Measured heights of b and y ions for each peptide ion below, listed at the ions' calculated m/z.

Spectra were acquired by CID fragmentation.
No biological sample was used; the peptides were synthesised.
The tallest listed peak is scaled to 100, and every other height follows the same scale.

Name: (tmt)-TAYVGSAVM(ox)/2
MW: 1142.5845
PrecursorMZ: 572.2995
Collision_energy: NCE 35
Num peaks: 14
166.053 10 y1
265.122 19 y2
336.159 6 y3
402.255 2 b2
423.191 4 y4
480.212 15 y5
565.318 8 b3
579.281 5 y6
664.387 17 b4
721.408 4 b5
742.344 2 y7
808.440 10 b6
879.477 45 b7
978.546 100 b8

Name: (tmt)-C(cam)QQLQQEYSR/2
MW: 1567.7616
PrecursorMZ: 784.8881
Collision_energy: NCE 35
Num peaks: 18
262.151 6 y2
390.201 39 b1
425.214 64 y3
518.259 36 b2
526.262 9 y8(2+)
554.257 24 y4
646.318 79 b3
682.315 45 y5
759.402 85 b4
810.374 58 y6
887.461 70 b5
923.458 39 y7
1015.519 48 b6
1051.517 48 y8
1144.562 100 b7
1179.575 42 y9
1307.625 27 b8
1394.657 27 b9

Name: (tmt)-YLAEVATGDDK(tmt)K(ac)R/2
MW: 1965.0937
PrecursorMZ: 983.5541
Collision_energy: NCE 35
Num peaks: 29
345.224 2 y2
393.234 23 b1
506.318 29 b2
545.806 2 y7(2+)
577.355 25 b3
630.859 6 y9(2+)
695.380 1 y10(2+)
702.482 95 y3
706.397 78 b4
730.899 2 y11(2+)
787.441 9 y12(2+)
805.466 50 b5
811.445 6 b11(2+)
817.509 100 y4
876.503 41 b6
896.498 19 b12(2+)
932.536 9 y5
989.558 12 y6
1034.572 4 b8
1090.605 30 y7
1149.599 66 b9
1161.643 44 y8
1260.711 36 y9
1264.626 61 b10
1389.754 15 y10
1460.791 24 y11
1573.875 16 y12
1621.884 2 b11
1791.989 11 b12

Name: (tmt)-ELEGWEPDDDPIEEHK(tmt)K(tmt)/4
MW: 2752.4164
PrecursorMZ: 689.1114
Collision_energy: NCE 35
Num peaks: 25
367.270 1 y2(2+)
376.276 2 y1
435.800 2 y3(2+)
446.943 15 y7(3+)
472.297 1 b2
485.285 3 y8(3+)
500.321 2 y4(2+)
523.628 3 y9(3+)
564.843 4 y5(2+)
594.321 100 y11(3+)
601.339 6 b3
621.385 2 y6(2+)
637.335 4 y12(3+)
658.361 11 b4
669.911 15 y7(2+)
718.369 1 y14(3+)
727.424 4 y8(2+)
784.938 3 y9(2+)
793.390 2 b16(3+)
842.451 4 y10(2+)
844.440 13 b5
890.978 40 y11(2+)
955.499 3 y12(2+)
973.483 28 b6
1415.616 2 b10

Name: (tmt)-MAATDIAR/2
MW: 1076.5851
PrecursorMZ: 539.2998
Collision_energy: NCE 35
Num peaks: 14
175.119 12 y1
246.156 1 y2
359.240 74 y3
361.211 10 b1
432.248 7 b2
474.267 1 y4
503.285 7 b3
575.315 2 y5
604.333 4 b4
646.352 6 y6
717.389 15 y7
719.360 100 b5
832.444 13 b6
903.481 13 b7

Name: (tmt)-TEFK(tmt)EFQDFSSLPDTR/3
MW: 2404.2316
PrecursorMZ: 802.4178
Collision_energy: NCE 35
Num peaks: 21
276.167 20 y2
460.260 2 b2
482.797 1 b4(2+)
488.246 2 y4
547.318 5 b5(2+)
607.329 2 b3
620.853 3 b6(2+)
684.882 3 b7(2+)
742.395 40 b8(2+)
775.394 3 y7
815.930 5 b9(2+)
859.445 6 b10(2+)
902.962 9 b11(2+)
922.463 8 y8
959.504 9 b12(2+)
973.497 2 y14(2+)
1037.490 2 y9
1038.018 2 y15(2+)
1065.543 100 b14(2+)
1093.629 1 b5
1116.067 1 b15(2+)

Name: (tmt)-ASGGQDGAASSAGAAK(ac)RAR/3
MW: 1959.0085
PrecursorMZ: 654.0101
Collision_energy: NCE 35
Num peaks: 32
246.156 1 y2
301.207 3 b1
357.722 1 y6(2+)
386.233 1 y7(2+)
388.239 2 b2
402.257 1 y3
421.751 1 y8(2+)
445.261 3 b3
465.267 1 y9(2+)
502.282 4 b4
508.783 2 y10(2+)
544.302 2 y11(2+)
572.363 2 y4
579.821 2 y12(2+)
608.331 100 y13(2+)
630.341 11 b5
643.400 4 y5
665.845 5 y14(2+)
729.874 2 y15(2+)
745.368 36 b6
758.385 1 y16(2+)
771.458 1 y7
779.887 2 b16(2+)
786.896 5 y17(2+)
802.389 5 b7
830.411 10 y18(2+)
857.937 5 b17(2+)
873.426 4 b8
893.456 7 b18(2+)
944.464 2 b9
1016.560 1 y10
1215.655 2 y13